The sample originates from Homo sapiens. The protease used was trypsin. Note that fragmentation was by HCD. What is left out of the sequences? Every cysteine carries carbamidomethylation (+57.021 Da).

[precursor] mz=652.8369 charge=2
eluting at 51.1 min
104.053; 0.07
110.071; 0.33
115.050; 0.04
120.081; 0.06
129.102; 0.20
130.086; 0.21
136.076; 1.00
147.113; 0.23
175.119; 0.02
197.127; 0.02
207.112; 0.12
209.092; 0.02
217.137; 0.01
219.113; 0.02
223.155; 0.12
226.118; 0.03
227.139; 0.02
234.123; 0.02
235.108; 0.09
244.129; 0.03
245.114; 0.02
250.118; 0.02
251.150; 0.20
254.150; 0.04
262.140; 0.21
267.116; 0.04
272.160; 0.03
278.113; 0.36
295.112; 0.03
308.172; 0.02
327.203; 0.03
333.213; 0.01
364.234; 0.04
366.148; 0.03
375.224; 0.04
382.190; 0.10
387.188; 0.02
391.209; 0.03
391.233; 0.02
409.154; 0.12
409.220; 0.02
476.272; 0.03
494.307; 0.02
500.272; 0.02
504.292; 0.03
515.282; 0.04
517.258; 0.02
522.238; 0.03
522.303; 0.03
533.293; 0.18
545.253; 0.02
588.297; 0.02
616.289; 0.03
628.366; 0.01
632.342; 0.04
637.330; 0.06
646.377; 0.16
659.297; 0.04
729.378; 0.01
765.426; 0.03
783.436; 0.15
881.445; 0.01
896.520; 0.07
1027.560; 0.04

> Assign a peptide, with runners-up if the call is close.
[+43.0058]-AYMLHIGTLDK
Conf.: 99%

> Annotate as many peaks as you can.
104.053 -> imm. M, 110.071 -> imm. H, 115.050 -> b1, 129.102 -> y1-H2O, 130.086 -> y1-NH3, 136.076 -> imm. Y, 147.113 -> y1, 223.155 -> internal LH-CO, 244.129 -> y2-H2O, 245.114 -> y2-NH3, 250.118 -> a2, 251.150 -> internal LH, 254.150 -> internal IGT-H2O, 262.140 -> y2, 267.116 -> internal YM-CO, 272.160 -> internal IGT, 278.113 -> b2, 295.112 -> internal YM, 308.172 -> internal HIG, 364.234 -> internal LHI, 375.224 -> y3, 382.190 -> internal MLH, 387.188 -> internal GTLD, 409.154 -> b3, 409.220 -> internal HIGT, 476.272 -> y4, 515.282 -> y5-H2O, 522.238 -> b4, 533.293 -> y5, 545.253 -> internal YMLH, 628.366 -> y6-H2O, 646.377 -> y6, 659.297 -> b5, 765.426 -> y7-H2O, 783.436 -> y7, 896.520 -> y8, 1027.560 -> y9